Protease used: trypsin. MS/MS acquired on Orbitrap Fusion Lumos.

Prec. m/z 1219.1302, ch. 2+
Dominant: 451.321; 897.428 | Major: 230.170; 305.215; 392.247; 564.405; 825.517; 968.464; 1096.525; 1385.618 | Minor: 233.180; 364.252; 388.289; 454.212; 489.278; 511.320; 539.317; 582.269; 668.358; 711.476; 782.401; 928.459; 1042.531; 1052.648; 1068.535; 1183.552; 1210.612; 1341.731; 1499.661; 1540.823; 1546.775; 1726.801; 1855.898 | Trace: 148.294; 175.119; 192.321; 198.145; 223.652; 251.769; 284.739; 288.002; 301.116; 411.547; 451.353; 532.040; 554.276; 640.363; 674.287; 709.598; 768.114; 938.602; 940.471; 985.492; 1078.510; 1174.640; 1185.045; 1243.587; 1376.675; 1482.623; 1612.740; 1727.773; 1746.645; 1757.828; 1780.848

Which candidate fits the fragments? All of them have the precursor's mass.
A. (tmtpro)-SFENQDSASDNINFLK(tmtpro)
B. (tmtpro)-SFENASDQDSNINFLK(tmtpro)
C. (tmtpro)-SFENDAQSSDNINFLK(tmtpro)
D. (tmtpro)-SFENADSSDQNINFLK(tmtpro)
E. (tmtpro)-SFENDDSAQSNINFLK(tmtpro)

Best fit: C

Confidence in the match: 0.99
Labelled peaks: internal-NDA (301.12); intact tag (305.22); a(1) (364.25); b(1) (392.25); y(1) (451.32); a(2) (511.32); b(2) (539.32); y(2) (564.41); a(3) (640.36); b(3) (668.36); y(3) (711.48); b(4) (782.40); y(4) (825.52); b(5) (897.43); y(5) (938.60); a(6) (940.47); b(6) (968.46); y(6) (1052.65); a(7) (1068.54); b(7)-H2O (1078.51); b(7) (1096.53); b(8) (1183.55); parent-NH3(2+) (1210.61); y(9) (1341.73); b(10) (1385.62); b(11)-NH3 (1482.62); b(11) (1499.66); y(11) (1540.82); b(12) (1612.74); b(13) (1726.80)